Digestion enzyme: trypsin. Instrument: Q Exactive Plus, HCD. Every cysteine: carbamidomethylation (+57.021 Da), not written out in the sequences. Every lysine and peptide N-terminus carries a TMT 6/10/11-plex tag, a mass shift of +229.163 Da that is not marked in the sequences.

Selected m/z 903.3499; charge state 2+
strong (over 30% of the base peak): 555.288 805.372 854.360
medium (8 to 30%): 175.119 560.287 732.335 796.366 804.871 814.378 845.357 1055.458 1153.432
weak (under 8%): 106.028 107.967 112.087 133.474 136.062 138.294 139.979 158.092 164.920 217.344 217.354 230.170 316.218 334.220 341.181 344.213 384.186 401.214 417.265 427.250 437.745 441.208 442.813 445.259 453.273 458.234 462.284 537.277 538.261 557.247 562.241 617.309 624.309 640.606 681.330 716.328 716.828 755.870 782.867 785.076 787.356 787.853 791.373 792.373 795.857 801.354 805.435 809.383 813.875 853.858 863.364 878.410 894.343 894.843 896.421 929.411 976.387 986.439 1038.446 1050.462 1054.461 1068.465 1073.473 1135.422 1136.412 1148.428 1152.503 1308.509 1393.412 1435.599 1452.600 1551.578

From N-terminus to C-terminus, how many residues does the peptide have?
Residues: 14.

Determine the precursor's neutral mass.
The expression (m/z − 1.00728) × 2 evaluates to 1804.685 Da.

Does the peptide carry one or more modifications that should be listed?
Yes. The peptide carries the following: phosphorylation on S6 and phosphorylation on S9.

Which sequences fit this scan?
- NTDGDS(+79.97)QGS(+79.97)PGPER (99%)

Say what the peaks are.
112.09 → immonium R-NH3
158.09 → y1-NH3
175.12 → y1
230.17 → tag ion
316.22 → a1
344.21 → b1
384.19 → y3-NH3
401.21 → y3
417.27 → a2
427.25 → b2-H2O
441.21 → y4-NH3
445.26 → b2
458.23 → y4
537.28 → y5-H2O
538.26 → y5-NH3
555.29 → y5
560.29 → b3
617.31 → b4
624.31 → y6-H3PO4
681.33 → y7-H3PO4
732.34 → b5
801.35 → b6-H3PO4
809.38 → y8-H3PO4
854.36 → p-H3PO4++
894.34 → p-H2O++
894.84 → p-NH3++
929.41 → b7-H3PO4
976.39 → y9-H3PO4
986.44 → b8-H3PO4
1148.43 → y11-H3PO4
1153.43 → b9-H3PO4

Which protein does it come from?
Protein unc-93 homolog B1 (unc93b1, F1QYA8), residues 583 to 596.